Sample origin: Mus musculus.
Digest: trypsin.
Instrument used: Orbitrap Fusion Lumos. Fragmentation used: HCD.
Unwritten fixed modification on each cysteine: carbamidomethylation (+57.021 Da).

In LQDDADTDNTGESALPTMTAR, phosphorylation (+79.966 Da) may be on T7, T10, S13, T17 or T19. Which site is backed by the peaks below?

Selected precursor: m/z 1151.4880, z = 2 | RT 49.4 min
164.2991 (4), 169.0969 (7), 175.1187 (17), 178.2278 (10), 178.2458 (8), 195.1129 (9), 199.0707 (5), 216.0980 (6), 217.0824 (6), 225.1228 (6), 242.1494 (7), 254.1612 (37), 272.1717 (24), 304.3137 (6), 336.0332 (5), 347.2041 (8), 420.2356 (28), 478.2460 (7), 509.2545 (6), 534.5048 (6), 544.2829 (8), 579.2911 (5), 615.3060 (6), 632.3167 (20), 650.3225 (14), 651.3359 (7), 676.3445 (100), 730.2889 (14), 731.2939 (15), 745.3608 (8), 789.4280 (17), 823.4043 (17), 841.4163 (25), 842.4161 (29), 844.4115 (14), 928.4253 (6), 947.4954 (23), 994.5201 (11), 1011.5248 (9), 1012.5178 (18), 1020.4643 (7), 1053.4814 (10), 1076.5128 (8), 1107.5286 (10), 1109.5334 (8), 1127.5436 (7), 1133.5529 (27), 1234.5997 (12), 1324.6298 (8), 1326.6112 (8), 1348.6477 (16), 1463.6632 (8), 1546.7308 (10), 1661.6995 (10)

Modification site T7, peptide LQDDADT[Phospho]DNTGESALPTMTAR. Evidence: y12+ at 1234.5997, y13+ at 1348.6477 and y14+ at 1463.6632. Fits T7. Does not fit T10. Fits T7, not S13: y9+ at 947.4954, y11+ at 1133.5529 and y13+ at 1348.6477. Modification at T7 explains y6+ at 676.3445, y9+ at 947.4954 and y11+ at 1133.5529; modification at T17 does not.

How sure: probable
Explained peaks: 175.1187 [y1+]; 225.1228 [b2-NH3+]; 242.1494 [b2+]; 347.2041 [y3+]; 478.2460 [y4+]; 579.2911 [y5+]; 676.3445 [y6+]; 789.4280 [y7+]; 947.4954 [y9+]; 1133.5529 [y11+]; 1234.5997 [y12+]; 1348.6477 [y13+]; 1463.6632 [y14+]